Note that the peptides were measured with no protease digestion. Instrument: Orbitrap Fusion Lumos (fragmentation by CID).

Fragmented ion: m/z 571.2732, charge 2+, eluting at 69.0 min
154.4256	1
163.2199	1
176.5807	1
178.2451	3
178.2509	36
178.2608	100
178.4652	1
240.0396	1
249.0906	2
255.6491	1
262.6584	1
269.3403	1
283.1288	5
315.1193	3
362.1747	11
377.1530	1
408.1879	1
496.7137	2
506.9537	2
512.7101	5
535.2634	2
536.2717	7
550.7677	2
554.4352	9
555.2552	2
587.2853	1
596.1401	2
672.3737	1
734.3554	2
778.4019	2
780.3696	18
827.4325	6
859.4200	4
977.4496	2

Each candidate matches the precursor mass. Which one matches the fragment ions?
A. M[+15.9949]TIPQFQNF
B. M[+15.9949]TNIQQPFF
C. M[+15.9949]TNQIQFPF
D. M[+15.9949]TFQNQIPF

A fits best.

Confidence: highly likely, 95%
Marked peaks:
y6	780.3696
b3	362.1747
b6	734.3554
y4	555.2552
b2	249.0906
b5	587.2853
y3	408.1879